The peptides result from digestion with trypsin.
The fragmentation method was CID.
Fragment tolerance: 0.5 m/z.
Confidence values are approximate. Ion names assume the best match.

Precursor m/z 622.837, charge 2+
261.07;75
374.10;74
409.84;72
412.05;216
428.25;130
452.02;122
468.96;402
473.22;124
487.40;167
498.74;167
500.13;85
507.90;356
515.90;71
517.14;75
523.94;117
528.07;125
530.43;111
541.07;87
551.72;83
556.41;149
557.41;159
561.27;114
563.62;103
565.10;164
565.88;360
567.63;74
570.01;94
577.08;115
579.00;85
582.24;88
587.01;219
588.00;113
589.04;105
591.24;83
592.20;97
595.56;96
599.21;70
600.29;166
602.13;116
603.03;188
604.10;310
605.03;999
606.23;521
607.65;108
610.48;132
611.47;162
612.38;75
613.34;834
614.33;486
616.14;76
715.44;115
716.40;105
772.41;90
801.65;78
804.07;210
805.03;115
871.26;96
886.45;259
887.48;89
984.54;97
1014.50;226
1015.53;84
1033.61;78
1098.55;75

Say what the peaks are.
* 261.07 = y2 +NK
* 374.10 = y3 +L
* 487.40 = y4 +L
* 600.29 = y5 +I
* 715.44 = y6 +D
* 772.41 = y7 +G
* 886.45 = y8 +N
* 1014.50 = y9 +Q
* 507.90 = y9^2
* 557.41 = y10^2 +V
* 473.22 = b4
* 871.26 = b8
* 984.54 = b9 +L
* 1098.55 = b10 +N
* 613.34 = precursor-H2O^2
* 887.48 = y8 13C
* 1015.53 = y9 13C

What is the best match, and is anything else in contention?
MVQNGDILLNK
Posterior probability: 99%